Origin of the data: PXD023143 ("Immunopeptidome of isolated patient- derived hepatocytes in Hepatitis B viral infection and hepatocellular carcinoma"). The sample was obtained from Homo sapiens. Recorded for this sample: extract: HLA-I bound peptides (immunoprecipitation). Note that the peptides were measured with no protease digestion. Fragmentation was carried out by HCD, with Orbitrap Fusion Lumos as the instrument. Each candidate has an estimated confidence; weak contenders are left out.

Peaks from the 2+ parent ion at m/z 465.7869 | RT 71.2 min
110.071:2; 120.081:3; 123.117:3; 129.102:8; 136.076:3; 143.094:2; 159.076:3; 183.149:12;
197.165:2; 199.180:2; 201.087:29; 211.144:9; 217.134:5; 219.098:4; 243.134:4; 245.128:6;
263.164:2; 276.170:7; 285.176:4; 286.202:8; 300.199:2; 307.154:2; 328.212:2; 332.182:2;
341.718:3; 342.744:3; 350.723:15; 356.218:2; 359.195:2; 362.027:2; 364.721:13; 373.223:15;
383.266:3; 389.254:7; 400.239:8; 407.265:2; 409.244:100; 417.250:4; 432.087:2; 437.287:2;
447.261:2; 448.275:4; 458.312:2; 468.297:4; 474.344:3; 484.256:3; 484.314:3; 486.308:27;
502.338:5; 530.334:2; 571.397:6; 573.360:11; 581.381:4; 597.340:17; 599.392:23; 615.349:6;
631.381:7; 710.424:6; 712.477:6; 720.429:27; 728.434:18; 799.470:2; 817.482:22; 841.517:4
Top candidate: LPFKIIEA (very high, 99%)
Elemental formula: C46H75N9O11 | Calculated mass: 929.5586 Da | Precursor mass error: +0.7 ppm | Intensity explained: 73% | Cleavages seen: 7 of 7 | Protein: Free fatty acid receptor 2 (FFAR2, O15552) | Residues: 62-69 | Species: Homo sapiens
Fragment annotation: 219.098 y2+, 332.182 y3+, 573.360 y5+, 720.429 y6+, 817.482 y7+, 409.244 y7++, 211.144 b2+, 486.308 b4+, 599.392 b5+, 300.199 b5++, 712.477 b6+, 841.517 b7+, 201.087 y2-H2O+, 799.470 y7-H2O+, 400.239 y7-H2O++, 468.297 b4-H2O+, 581.381 b5-H2O+, 183.149 a2+, 458.312 a4+, 571.397 a5+, 217.134 internal PF-CO, 243.134 internal IE, 245.128 internal PF, 276.170 internal FK, 356.218 internal IIE, 373.223 internal PFK, 389.254 internal FKI, 484.314 internal KIIE, 502.338 internal FKII, 728.434 internal PFKIIE, 120.081 Imm-F